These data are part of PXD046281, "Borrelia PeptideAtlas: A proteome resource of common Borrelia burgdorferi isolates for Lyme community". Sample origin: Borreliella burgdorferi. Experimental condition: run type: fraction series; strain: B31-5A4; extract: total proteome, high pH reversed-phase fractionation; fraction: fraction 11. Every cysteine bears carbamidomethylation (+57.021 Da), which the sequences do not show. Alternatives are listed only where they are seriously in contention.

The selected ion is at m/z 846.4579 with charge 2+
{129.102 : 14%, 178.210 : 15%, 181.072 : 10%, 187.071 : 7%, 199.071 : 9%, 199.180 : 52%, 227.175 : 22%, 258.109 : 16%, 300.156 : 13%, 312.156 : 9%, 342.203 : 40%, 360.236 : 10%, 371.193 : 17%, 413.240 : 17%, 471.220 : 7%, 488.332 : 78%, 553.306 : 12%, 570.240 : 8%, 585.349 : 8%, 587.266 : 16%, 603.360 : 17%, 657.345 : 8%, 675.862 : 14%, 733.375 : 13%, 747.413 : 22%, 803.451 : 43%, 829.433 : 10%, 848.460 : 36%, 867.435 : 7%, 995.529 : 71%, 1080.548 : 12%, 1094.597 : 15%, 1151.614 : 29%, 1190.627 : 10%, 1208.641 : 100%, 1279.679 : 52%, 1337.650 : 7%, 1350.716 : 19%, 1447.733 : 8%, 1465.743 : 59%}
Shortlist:
- LIDAAGGVFTGSN(deam)GKRK | secure, 99%
Mods: deamidation on N13 | Mass error: +0.6 ppm | Intensity explained: 79% | Observed mass: 1690.901 Da
Interpreted peaks:
129.102: y1-H2O+
187.071: internal DA
199.180: a2+
227.175: b2+
258.109: internal DAA
300.156: internal IDA
342.203: b3+
371.193: internal IDAA
413.240: b4+
488.332: y4+
603.360: y5+
675.862: y14++
733.375: y15++
747.413: y7+
848.460: y8+
995.529: y9+
1094.597: y10+
1151.614: y11+
1190.627: y12-H2O+
1208.641: y12+
1279.679: y13+
1350.716: y14+
1447.733: y15-H2O+
1465.743: y15+